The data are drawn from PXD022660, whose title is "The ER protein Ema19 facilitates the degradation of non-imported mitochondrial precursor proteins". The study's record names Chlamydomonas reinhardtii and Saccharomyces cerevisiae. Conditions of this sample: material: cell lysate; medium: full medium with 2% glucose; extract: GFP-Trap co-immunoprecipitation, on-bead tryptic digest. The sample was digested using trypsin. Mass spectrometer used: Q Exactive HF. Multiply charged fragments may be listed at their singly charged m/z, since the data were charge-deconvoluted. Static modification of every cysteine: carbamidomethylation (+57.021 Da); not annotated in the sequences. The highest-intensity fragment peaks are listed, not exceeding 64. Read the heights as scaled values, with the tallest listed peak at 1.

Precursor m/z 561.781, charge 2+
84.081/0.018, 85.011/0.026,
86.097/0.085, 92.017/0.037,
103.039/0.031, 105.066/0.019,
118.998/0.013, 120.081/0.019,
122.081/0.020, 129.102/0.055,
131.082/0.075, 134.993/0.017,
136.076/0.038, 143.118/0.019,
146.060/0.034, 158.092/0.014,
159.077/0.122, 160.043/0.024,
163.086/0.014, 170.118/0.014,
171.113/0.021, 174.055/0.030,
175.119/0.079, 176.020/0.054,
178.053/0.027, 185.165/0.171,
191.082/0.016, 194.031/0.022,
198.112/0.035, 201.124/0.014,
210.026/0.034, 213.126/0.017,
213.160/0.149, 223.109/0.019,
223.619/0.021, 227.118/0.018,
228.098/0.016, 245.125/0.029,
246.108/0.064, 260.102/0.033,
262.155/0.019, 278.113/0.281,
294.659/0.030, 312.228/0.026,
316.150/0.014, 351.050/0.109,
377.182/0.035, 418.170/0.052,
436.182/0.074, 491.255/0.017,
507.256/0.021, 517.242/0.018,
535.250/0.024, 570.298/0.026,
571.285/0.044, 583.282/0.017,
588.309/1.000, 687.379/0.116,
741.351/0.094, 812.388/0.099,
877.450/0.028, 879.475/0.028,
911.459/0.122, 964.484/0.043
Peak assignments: 86.10 is imm L/I | 131.08 is a2 | 143.12 is LG-CO internal | 158.09 is y1-NH3 | 159.08 is b2 | 171.11 is LG internal | 175.12 is y1 | 228.10 is b3-H2O | 245.13 is y2-NH3 | 246.11 is b3 | 262.16 is y2 | 570.30 is b7-H2O | 588.31 is b7 | 877.45 is y8 | 964.48 is y9
Sequence: ASSATLGLCSR (fairly high)
Mods: only the fixed ones | Share of listed intensity explained: 42% | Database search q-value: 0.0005 | Protein match: Guanylate cyclase domain-containing protein (CHLRE_01g015103v5, A0A2K3E5P8) | Position in protein: 3850-3860 | Observed mass: 1121.547 Da